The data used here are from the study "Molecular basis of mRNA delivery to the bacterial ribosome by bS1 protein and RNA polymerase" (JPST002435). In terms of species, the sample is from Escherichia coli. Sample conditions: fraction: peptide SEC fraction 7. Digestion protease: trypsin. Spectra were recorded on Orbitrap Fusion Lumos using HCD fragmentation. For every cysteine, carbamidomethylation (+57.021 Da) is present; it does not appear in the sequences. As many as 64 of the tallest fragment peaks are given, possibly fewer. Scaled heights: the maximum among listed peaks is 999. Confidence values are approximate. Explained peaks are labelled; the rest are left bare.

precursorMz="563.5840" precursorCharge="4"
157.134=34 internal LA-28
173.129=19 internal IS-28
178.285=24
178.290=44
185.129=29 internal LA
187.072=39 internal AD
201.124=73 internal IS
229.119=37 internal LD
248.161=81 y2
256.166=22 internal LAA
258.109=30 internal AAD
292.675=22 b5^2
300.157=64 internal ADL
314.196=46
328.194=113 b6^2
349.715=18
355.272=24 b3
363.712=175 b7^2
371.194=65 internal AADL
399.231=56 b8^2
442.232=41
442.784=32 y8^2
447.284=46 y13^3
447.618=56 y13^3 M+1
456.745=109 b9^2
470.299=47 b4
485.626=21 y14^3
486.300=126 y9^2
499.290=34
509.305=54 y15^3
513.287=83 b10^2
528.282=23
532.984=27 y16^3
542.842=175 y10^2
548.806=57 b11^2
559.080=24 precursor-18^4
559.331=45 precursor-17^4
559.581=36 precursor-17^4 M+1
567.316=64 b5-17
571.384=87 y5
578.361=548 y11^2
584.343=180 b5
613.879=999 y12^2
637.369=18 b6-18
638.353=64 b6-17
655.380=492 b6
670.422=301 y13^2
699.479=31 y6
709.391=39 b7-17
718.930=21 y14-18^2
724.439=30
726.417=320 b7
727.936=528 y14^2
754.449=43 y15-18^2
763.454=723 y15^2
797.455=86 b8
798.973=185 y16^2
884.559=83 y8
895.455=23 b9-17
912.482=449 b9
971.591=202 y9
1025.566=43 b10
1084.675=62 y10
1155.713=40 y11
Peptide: KLLDNAAADLAAISGQKPLITK
Confidence: 99%
Modifications: none | Chemical formula: C100H175N27O31 | Error: +5.4 ppm | Intensity explained: 97% | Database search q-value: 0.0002 | Protein: Large ribosomal subunit protein uL5 (rplE, P62401) | Residues: 48-69 | Measured neutral mass: 2250.307 Da | Order taken from the database: K1-L3, G15-Q16, P18-I20, T21-K22